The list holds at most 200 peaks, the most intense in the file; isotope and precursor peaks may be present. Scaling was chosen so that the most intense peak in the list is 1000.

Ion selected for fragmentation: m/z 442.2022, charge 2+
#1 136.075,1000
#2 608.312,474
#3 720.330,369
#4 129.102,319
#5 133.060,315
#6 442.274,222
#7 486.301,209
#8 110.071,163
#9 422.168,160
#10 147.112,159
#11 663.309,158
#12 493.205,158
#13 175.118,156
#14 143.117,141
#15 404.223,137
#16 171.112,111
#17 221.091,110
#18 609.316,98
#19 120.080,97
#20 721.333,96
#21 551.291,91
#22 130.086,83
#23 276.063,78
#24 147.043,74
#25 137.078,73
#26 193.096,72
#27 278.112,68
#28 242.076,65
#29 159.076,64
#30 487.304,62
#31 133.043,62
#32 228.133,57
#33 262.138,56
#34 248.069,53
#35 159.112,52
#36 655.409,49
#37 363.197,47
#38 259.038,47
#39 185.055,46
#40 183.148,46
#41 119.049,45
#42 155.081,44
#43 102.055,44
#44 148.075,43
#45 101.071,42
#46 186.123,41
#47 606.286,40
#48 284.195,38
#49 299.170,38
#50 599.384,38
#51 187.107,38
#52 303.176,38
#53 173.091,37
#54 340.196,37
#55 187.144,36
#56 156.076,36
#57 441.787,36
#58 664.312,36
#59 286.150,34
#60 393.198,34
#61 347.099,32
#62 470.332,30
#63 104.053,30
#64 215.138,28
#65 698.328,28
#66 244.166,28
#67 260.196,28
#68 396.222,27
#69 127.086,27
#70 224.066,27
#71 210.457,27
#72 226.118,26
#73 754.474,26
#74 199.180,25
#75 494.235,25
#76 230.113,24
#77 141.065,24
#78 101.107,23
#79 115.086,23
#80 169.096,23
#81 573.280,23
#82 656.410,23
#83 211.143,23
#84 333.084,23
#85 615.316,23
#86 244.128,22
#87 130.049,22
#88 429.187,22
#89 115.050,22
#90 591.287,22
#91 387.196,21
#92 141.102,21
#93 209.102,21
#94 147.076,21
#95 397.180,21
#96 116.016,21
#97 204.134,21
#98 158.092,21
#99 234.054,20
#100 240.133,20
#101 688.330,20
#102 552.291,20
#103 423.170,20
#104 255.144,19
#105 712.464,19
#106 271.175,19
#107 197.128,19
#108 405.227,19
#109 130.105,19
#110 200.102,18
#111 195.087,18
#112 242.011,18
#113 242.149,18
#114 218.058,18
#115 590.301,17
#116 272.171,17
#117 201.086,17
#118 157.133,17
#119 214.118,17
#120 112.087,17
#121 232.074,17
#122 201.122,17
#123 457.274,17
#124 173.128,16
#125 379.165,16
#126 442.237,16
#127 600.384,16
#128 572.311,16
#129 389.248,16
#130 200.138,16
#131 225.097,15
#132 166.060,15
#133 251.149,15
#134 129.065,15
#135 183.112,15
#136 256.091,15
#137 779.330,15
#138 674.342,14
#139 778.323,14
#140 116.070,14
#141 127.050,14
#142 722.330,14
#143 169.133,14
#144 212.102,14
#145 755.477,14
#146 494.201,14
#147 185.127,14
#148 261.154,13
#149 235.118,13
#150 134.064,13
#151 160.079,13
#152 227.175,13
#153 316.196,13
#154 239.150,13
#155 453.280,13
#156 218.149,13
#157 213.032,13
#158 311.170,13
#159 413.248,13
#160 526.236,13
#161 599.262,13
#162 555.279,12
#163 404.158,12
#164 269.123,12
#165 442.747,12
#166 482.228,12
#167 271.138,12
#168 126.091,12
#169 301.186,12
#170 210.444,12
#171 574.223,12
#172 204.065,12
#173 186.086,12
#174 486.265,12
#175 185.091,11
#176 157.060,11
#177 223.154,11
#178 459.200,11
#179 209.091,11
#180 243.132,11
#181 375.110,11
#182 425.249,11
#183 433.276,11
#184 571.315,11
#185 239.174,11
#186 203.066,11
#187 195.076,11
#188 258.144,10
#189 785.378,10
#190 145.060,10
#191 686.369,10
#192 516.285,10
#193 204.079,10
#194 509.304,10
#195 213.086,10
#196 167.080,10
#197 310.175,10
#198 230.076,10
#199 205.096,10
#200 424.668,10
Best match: YGGLAC[+57.0215]DK (99%)
Modifications: carbamidomethylation on C6
Calculated mass: 882.3906 Da
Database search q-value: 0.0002
Precursor neutral mass: 882.390 Da
Peptide ends: one end was not made by the enzyme
Residues the ladder does not order: none
Fragment assignments: Imm-Y = 136.075, y_7 = 720.330, y_1-H2O = 129.102, y_3 = 422.168, y_1 = 147.112, y_6 = 663.309, y_4 = 493.205, b_2 = 221.091, y_7+i = 721.333, y_1-NH3 = 130.086, Imm-Y+i = 137.078, a_2 = 193.096, b_3 = 278.112, Imm-C(cam) = 133.043, int. GGL = 228.133, y_2 = 262.138, y_5 = 606.286, int. GGLA = 299.170, y_6+i = 664.312, int. AC[+57.0215]D = 347.099, Imm-K = 101.107, y_2-H2O = 244.128, y_3+i = 423.170, y_1-H2O+i = 130.105, int. GLA = 242.149, y_7+2i = 722.330, y_3-H2O = 404.158

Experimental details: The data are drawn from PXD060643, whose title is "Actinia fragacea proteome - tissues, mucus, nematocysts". Sample species: Actinia fragacea. Conditions of this sample: extract: SDT buffer protein extract, trypsin digest. Protein cleavage by trypsin. Measurements were performed with Q Exactive HF as the instrument.